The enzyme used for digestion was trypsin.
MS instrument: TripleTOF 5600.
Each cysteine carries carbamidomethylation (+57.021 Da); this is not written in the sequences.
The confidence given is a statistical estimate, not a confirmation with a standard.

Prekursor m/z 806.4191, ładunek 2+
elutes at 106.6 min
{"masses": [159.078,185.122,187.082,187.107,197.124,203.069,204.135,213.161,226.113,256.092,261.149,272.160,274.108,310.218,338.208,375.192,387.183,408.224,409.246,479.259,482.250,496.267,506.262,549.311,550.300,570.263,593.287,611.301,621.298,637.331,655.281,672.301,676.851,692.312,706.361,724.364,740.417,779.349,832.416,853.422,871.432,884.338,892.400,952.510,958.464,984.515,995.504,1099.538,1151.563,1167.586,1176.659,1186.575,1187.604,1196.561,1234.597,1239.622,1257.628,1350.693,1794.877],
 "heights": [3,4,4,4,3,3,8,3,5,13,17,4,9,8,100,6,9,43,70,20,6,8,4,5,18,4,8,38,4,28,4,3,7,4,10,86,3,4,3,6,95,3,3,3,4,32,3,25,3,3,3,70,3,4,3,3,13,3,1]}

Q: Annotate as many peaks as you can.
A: y2 (204.135) | y4 (408.224) | y5 (479.259) | y6 (550.300) | y7 (637.331) | y8 (724.364) | y9 (871.432) | y10 (984.515) | y11 (1099.538) | y12 (1186.575) | y2-NH3 (187.107) | y9-H2O (853.422) | y14-H2O 2+ (676.851) | b3-NH3 (338.208) | b4-NH3 (409.246) | b6-NH3 (611.301) | b12-NH3 (1187.604) | int AS (159.078) | int LAS (272.160)

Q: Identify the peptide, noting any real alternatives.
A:
  QILASDLFSSAAFGGK, probability 99%

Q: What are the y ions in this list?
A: y2, y4, y5, y6, y7, y8, y9, y10, y11 and y12.

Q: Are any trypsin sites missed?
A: The peptide contains none.

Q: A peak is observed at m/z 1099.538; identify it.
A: m/z 1099.538 is identified as y11, representing the last 11 residues (DLFSSAAFGGK), charge 1+.